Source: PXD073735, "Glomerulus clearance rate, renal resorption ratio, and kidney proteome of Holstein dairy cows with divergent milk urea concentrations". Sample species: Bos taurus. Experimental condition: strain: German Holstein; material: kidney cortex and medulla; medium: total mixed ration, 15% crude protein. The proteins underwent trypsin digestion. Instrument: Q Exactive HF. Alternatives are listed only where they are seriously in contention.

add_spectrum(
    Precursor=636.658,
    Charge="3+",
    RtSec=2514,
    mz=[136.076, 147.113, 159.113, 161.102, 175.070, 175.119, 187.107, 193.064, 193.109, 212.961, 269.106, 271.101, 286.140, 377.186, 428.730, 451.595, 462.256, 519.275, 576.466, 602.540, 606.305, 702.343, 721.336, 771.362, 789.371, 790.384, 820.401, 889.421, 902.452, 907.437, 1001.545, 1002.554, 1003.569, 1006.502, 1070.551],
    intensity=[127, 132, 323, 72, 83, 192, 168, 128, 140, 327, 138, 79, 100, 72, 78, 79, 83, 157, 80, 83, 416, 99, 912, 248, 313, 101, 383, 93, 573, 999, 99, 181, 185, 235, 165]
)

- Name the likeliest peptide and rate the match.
  TKGDNVSSLVSVDSGSEVK (0.99)

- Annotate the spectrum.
  147.113 -> y1, 159.113 -> internal VS-CO, 175.070 -> internal SS, 187.107 -> internal VS, 462.256 -> y4, 519.275 -> y5, 606.305 -> y6, 702.343 -> b7, 721.336 -> y7, 771.362 -> b8-H2O, 789.371 -> b8, 820.401 -> y8, 889.421 -> y9-H2O, 902.452 -> b9, 907.437 -> y9, 1006.502 -> y10, 1070.551 -> b11-H2O

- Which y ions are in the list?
  y1, y4, y5, y6, y7, y8, y9 and y10.

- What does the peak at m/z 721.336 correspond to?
  What appears at m/z 721.336 is y7, namely the last 7 residues (DSGSEVK), charge 1+.

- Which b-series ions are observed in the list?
  b7, b8 and b9.